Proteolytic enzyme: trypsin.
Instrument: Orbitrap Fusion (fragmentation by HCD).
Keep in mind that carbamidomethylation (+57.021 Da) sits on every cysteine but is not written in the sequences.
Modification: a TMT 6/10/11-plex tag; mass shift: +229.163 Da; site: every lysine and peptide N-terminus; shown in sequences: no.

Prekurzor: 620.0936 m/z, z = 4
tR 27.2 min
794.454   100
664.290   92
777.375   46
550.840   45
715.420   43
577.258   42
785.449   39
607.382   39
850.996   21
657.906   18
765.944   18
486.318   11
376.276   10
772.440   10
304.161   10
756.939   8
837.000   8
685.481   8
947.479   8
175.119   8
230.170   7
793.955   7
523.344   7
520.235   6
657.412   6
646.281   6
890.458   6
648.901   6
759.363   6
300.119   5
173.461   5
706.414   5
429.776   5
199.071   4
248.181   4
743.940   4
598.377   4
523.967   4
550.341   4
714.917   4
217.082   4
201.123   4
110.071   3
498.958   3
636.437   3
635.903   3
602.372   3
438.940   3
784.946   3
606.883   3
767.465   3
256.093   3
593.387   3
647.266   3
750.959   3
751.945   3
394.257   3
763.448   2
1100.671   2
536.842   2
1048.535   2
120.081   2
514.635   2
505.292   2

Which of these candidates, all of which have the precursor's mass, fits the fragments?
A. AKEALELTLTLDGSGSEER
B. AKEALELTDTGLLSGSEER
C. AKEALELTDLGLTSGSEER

Answer B: AKEALELTDTGLLSGSEER.

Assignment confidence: firm, 99%
What each peak is:
175.119	y1
304.161	y2
520.235	y4
577.258	y5
664.290	y6
777.375	y7
890.458	y8
947.479	y9
1048.535	y10
394.257	b3 2+
429.776	b4 2+
486.318	b5 2+
1100.671	b6
550.840	b6 2+
607.382	b7 2+
657.906	b8 2+
715.420	b9 2+
765.944	b10 2+
794.454	b11 2+
850.996	b12 2+
646.281	y6-H2O
647.266	y6-NH3
759.363	y7-H2O
598.377	b7-H2O 2+
648.901	b8-H2O 2+
706.414	b9-H2O 2+
756.939	b10-H2O 2+
785.449	b11-H2O 2+
199.071	int(TD-H2O)
201.123	int(LS)
217.082	int(TD)
230.170	cleaved tag